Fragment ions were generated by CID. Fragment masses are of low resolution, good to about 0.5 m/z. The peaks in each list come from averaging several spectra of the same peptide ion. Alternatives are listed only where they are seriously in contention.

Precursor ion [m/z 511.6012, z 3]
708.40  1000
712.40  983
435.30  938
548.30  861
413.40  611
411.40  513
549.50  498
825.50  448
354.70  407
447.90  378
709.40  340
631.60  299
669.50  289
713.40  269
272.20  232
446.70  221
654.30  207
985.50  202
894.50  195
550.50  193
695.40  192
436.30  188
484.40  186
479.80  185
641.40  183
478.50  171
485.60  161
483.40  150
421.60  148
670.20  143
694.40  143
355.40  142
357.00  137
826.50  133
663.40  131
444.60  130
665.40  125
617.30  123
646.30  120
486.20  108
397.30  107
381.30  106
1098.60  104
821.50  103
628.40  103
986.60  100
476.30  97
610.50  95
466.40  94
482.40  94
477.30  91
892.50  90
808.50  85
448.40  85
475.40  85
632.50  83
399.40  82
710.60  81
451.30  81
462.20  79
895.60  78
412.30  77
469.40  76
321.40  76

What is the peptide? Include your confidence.
TPVGNTAAIC[Carbamidomethyl]IYPR (99%)

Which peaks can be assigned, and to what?
m/z 272.20: y2
m/z 435.30: y3
m/z 548.30: y4
m/z 708.40: y5
m/z 354.70: y5^2
m/z 821.50: y6
m/z 411.40: y6^2
m/z 892.50: y7
m/z 446.70: y7^2
m/z 482.40: y8^2
m/z 469.40: b5
m/z 641.40: b7
m/z 321.40: b7^2
m/z 712.40: b8
m/z 357.00: b8^2
m/z 825.50: b9
m/z 413.40: b9^2
m/z 985.50: b10
m/z 1098.60: b11
m/z 631.60: b12^2
m/z 451.30: b5-H2O
m/z 694.40: b8-H2O
m/z 484.40: b10-H2O^2
m/z 436.30: y3 isotope
m/z 709.40: y5 isotope
m/z 713.40: b8 isotope
m/z 826.50: b9 isotope
m/z 986.60: b10 isotope

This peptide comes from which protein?
Deoxyribose-phosphate aldolase (deoC, P0A6L0), residues 38 to 51.

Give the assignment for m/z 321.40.
Assignment for m/z 321.40: b7^2, i.e. the first 7 residues (TPVGNTA), charge 2+.

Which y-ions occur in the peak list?
y2, y3, y4, y5, y6, y7 and y8.

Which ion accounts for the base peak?
Peak at m/z 708.40, assigned y5: the last 5 residues (CIYPR), charge 1+.